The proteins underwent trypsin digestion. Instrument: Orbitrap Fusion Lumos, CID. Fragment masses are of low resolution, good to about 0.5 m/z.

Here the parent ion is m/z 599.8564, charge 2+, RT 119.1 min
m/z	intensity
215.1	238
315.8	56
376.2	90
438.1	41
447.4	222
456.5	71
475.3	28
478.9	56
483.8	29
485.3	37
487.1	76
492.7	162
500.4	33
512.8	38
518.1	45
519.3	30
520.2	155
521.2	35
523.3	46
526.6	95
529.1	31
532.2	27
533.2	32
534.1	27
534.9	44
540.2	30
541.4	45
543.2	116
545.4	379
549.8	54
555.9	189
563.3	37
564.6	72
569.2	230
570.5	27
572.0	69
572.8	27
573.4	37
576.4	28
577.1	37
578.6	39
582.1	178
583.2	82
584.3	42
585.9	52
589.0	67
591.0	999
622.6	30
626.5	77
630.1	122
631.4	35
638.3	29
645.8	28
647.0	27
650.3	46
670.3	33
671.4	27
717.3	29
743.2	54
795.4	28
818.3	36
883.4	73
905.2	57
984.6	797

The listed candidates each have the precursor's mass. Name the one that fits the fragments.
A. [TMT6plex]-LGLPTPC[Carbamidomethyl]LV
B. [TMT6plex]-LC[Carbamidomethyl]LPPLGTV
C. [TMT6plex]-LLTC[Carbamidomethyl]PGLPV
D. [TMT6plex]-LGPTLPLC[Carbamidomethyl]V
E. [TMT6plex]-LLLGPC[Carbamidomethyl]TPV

(E)

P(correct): 0.95
Marked peaks:
215.1 → y2
630.1 → y6
743.2 → y7
569.2 → b3
626.5 → b4
883.4 → b6
984.6 → b7
541.4 → a3
591.0 → prec-H2O^2